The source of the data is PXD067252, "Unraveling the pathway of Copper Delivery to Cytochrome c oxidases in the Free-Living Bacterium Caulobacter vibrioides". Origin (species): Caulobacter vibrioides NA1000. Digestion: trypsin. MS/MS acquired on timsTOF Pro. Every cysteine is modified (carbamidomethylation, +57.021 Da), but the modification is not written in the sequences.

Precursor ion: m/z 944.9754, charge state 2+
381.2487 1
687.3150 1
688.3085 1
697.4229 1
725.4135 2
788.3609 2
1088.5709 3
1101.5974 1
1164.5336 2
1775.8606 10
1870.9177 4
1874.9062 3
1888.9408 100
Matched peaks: 687.3150 [y5], 788.3609 [y6], 1164.5336 [y9], 1775.8606 [y16], 381.2487 [b4], 725.4135 [b8], 1101.5974 [b11], 697.4229 [a8], 1888.9408 [precursor]
First choice: IPGLSGTVYNVTGYYER (good, 90%)
PTMs: none
Molecular formula: C86H129N21O27
Calculated mass: 1887.9367 Da
Matched intensity: 92%
Cleavages seen: 5 of 16
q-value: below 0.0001
Taxon: Caulobacter vibrioides
Measured neutral mass: 1887.936 Da
Order not fixed by the main ion series: P2-L4, S5-V8, Y9-V11, G13-R17